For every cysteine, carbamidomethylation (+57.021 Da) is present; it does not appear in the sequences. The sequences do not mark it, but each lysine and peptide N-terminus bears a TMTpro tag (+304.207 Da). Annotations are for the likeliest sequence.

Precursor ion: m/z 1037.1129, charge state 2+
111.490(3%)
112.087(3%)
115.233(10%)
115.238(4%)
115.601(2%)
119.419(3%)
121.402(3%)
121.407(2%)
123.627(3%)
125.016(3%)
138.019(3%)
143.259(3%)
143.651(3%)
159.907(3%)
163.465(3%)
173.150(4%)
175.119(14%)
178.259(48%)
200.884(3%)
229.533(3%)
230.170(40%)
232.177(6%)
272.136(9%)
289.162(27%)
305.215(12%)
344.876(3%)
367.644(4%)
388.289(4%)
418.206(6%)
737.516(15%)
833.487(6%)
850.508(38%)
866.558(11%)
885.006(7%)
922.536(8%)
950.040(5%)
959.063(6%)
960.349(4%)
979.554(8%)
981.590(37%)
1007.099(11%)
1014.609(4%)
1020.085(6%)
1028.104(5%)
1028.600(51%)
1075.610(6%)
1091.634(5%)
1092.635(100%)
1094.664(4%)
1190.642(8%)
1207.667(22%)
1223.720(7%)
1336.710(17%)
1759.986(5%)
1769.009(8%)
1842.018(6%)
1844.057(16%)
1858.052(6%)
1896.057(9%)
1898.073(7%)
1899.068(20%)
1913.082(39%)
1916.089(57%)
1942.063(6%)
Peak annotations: {"175.119": "y1 +R", "289.162": "y2 +N", "418.206": "y3 +E", "850.508": "y4 +K", "979.554": "y5 +E", "1092.635": "y6 +I", "1207.667": "y7 +D", "1336.710": "y8 +E", "737.516": "b1 +K", "866.558": "b2 +E", "981.590": "b3 +D", "1094.664": "b4 +I", "1223.720": "b5 +E", "950.040": "b8^2+ +KEN", "272.136": "y2-NH3", "833.487": "y4-NH3", "1075.610": "y6-NH3", "1190.642": "y7-NH3", "1028.104": "p-H2O^2+", "1028.600": "p-NH3^2+", "112.087": "imm. R-NH3", "305.215": "tag ion"}
Top candidate: KEDIEKENR
Assignment confidence: very high, 99%
Modifications: only the fixed ones
Mass error: +3.1 ppm
Explained intensity: 51%
Bond coverage: 8 of 8
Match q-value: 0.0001
Precursor neutral mass: 2072.211 Da
Stretches of unproven order: none

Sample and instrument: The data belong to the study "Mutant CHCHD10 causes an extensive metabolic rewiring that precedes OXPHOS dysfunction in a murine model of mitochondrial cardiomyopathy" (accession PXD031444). Sample species: Mus musculus. Sample conditions: material: heart. Enzymatic digestion was performed using trypsin. Recorded with HCD fragmentation (instrument: Orbitrap Fusion Lumos).